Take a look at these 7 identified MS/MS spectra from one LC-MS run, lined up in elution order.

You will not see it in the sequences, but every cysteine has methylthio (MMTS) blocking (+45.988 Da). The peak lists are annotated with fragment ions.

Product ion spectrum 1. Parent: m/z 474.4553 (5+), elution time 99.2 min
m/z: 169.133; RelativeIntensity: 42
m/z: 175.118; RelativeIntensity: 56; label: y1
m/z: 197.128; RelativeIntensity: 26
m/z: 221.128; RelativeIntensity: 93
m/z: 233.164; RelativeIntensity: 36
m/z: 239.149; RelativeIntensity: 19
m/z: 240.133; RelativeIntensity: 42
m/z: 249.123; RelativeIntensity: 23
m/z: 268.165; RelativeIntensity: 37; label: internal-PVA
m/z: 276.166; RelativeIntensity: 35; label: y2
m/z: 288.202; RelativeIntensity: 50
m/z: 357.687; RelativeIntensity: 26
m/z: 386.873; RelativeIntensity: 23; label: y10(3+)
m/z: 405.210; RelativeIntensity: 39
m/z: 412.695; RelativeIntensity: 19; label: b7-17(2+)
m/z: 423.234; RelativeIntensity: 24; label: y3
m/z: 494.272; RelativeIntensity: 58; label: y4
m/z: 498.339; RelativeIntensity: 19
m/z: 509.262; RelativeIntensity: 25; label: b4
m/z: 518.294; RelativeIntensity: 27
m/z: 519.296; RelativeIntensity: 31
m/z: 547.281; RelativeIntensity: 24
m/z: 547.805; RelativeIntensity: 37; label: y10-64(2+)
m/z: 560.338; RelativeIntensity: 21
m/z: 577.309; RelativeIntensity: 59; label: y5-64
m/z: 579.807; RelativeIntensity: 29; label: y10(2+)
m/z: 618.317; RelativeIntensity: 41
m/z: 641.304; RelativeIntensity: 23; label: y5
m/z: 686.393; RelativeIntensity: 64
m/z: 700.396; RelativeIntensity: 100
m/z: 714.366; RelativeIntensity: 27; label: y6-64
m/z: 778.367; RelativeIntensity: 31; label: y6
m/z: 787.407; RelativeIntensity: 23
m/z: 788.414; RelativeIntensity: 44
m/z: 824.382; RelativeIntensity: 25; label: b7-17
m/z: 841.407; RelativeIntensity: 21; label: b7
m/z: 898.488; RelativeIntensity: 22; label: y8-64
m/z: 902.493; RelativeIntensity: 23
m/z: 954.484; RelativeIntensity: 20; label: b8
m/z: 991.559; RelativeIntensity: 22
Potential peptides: {"KGWHFNALQKPVALHM[+15.9949]AFTR": 0.99}

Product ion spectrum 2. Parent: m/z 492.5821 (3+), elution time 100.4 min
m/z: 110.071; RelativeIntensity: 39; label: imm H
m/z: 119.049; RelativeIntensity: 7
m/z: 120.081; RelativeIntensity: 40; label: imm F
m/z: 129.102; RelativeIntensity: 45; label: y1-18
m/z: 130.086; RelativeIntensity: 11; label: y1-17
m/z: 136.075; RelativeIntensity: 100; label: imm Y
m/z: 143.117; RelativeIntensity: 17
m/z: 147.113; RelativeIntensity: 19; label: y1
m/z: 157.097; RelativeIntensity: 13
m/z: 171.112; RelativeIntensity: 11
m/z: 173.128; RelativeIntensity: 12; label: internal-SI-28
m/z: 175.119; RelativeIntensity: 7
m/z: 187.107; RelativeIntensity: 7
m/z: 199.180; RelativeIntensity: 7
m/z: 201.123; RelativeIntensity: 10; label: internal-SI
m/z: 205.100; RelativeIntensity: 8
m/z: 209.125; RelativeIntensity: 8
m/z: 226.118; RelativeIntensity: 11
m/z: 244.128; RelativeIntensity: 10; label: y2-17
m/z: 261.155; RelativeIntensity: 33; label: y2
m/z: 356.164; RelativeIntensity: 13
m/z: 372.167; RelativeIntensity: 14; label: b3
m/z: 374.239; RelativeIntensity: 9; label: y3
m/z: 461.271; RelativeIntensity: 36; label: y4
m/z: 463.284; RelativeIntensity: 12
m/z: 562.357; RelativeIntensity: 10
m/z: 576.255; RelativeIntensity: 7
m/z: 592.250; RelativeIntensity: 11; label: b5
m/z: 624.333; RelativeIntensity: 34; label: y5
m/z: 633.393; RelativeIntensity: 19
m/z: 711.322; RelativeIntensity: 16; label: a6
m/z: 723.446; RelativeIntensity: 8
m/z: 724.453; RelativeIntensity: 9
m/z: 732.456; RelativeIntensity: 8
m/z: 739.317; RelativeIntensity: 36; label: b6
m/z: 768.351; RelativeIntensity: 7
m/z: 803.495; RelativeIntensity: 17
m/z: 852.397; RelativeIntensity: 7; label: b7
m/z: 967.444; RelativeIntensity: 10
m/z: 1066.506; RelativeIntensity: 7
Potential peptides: {"YAHYGFIYSINK": 0.99}

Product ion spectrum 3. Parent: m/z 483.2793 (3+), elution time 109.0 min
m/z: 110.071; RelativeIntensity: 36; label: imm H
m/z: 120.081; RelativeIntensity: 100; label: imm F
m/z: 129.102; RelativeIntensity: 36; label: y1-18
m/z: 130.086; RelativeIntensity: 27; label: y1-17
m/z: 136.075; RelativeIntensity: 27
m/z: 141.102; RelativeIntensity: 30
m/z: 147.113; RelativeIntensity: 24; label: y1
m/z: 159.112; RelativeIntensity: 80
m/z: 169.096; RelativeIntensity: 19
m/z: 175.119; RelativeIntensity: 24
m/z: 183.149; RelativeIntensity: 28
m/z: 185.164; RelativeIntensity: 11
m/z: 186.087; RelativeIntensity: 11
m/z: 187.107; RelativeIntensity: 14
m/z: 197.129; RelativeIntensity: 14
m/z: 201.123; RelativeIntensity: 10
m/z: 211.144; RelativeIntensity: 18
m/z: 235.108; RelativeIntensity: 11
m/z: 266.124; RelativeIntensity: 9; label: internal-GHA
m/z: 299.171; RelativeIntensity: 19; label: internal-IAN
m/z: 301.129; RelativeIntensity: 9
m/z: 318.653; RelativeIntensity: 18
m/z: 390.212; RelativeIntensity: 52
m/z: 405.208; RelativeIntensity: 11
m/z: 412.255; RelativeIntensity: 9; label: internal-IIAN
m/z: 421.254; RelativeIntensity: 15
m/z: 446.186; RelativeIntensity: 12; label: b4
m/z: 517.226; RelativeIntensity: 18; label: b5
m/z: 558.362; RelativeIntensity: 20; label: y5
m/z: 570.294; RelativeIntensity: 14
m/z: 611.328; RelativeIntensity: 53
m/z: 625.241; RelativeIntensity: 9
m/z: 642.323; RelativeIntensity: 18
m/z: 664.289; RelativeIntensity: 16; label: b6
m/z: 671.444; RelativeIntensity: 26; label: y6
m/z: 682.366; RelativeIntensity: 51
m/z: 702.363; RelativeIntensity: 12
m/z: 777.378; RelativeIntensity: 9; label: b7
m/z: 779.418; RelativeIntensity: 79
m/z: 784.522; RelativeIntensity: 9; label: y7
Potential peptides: {"NHGHAFIIANLIK": 0.99}

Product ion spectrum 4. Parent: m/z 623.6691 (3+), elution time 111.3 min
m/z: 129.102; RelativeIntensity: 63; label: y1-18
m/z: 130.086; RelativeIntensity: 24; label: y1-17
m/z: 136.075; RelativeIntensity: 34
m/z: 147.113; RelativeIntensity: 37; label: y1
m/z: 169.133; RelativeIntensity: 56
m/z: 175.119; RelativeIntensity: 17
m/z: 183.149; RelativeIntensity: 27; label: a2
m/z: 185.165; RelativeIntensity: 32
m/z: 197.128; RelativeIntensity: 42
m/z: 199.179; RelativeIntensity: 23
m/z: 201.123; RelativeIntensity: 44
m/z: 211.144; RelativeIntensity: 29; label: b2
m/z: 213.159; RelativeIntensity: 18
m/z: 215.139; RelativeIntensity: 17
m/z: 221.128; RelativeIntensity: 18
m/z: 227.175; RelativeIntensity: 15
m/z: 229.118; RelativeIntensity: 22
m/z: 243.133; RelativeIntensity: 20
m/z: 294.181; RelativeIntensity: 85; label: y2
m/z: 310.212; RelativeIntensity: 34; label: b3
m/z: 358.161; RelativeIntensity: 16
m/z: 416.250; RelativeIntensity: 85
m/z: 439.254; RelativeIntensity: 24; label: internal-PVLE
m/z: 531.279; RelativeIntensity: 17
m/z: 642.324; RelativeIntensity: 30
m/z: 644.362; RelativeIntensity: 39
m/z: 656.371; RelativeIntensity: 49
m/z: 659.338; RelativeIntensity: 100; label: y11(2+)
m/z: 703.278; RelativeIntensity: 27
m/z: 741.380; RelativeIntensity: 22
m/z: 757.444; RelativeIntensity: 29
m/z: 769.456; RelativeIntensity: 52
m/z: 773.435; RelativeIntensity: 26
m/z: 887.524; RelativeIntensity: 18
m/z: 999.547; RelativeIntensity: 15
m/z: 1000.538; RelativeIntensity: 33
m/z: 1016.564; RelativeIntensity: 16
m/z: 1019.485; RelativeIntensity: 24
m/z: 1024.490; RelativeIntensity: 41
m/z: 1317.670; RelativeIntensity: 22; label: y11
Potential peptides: {"LPVLEPPEQDKTIDFK": 0.90}

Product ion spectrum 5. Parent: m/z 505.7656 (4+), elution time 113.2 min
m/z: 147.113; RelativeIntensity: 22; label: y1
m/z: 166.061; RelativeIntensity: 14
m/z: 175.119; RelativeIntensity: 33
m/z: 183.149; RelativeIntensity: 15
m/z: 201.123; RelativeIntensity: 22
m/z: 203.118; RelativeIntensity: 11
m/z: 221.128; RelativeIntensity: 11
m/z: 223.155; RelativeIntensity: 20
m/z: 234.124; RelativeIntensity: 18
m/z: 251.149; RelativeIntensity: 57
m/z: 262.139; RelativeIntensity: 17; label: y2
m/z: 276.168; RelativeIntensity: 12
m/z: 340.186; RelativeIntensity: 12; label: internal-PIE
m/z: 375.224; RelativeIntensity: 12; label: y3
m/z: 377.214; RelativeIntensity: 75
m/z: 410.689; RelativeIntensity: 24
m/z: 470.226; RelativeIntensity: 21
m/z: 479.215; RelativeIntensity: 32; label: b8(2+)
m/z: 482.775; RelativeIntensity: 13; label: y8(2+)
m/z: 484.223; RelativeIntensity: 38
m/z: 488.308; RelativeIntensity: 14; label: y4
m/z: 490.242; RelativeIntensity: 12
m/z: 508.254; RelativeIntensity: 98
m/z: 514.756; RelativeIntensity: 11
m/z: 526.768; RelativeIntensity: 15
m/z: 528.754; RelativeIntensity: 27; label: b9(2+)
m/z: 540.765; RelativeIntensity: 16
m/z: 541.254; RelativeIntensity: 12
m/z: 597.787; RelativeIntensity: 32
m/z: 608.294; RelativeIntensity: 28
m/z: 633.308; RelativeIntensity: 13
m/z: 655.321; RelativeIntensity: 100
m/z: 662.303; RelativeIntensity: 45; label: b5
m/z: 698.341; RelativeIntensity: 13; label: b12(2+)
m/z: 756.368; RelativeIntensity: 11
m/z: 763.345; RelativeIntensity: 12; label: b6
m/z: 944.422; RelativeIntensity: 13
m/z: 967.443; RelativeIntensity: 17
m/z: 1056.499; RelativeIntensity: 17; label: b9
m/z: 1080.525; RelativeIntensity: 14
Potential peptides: {"RFGWDTHGVPIEHIIDK": 0.99}
Likely interfering peptide: LHYGHPDFINATFMTTR/4 at m/z 506.00, with 175.119 is y1, 251.149 is b2, 276.168 is y2, 377.214 is y3, 508.254 is y4, 608.294 is b5, 655.321 is y5, 756.368 is y6, 967.443 is b8, 1080.525 is b9

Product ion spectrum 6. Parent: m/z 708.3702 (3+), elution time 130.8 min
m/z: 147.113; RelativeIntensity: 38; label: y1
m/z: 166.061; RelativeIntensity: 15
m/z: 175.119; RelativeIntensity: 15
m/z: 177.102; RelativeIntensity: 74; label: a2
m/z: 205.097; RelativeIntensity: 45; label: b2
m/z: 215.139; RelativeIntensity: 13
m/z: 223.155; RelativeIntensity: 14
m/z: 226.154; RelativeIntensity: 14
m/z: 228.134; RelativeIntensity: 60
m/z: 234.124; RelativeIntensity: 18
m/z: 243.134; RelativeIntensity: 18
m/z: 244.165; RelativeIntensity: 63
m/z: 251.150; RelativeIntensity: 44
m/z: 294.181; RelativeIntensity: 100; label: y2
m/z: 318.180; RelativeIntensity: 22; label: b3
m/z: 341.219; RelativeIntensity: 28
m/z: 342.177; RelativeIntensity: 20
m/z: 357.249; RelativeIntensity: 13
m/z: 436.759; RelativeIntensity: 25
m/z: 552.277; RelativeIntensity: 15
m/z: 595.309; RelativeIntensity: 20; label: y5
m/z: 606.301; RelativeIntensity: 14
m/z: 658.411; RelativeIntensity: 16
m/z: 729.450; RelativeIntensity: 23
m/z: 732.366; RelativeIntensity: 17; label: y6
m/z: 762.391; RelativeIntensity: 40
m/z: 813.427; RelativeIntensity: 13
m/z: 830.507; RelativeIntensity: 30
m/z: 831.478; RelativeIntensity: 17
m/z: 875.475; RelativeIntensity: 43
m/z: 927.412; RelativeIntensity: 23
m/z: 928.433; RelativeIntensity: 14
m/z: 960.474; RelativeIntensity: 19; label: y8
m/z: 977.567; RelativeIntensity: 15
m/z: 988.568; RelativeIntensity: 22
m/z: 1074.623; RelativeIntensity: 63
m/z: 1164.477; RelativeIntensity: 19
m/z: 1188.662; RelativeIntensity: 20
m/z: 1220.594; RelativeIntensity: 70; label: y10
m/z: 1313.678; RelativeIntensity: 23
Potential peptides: {"GFLENTLKPYDLHSVDFK": 0.90}
Likely interfering peptide: INNPFTASTLLPK/2 at m/z 708.40, with 228.134 is b2, 244.165 is y2, 342.177 is b3, 357.249 is y3, 658.411 is y6, 729.450 is y7, 977.567 is y9, 1074.623 is y10, 1188.662 is y11

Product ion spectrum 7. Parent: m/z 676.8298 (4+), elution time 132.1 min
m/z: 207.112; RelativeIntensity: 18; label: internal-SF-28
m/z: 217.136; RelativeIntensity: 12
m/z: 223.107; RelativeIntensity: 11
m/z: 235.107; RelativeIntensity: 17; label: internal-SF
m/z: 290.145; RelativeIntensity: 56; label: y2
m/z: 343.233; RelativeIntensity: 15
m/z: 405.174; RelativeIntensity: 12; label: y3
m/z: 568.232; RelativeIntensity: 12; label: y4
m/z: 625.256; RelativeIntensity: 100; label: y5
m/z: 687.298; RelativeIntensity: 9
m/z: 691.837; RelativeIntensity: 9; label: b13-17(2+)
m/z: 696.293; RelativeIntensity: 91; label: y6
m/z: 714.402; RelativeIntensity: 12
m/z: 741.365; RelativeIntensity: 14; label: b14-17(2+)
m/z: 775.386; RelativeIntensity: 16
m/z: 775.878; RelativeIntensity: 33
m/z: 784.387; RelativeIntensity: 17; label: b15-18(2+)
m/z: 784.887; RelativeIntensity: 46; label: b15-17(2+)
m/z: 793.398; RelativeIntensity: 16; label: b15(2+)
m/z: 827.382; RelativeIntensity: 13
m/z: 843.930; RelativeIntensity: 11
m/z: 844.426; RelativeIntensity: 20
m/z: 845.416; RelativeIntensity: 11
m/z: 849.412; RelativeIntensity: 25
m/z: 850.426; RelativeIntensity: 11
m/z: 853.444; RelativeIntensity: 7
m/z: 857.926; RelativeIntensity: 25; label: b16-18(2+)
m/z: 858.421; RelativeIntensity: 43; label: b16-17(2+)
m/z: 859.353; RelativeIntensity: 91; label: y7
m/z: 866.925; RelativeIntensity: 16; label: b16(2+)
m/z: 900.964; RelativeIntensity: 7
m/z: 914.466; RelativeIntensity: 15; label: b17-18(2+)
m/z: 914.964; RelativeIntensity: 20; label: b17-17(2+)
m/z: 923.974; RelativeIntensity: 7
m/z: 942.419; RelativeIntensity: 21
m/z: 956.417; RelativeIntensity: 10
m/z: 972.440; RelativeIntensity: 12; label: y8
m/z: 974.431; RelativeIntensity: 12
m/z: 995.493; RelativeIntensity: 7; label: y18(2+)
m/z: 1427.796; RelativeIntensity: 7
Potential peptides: {"QGYTQHGGLRPFGVSFIYAGYDDR": 0.90}

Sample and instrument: Source organism: Saccharomyces cerevisiae. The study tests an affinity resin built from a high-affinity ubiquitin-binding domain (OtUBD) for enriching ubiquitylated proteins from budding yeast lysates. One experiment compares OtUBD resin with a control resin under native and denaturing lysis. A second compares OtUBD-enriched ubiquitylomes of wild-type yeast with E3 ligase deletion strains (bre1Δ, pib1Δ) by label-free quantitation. The sample: material: whole cell lysate, affinity pulldown eluate; medium: YPD; time: mid-exponential phase. Digested with trypsin. The instrument in this experiment was Q Exactive.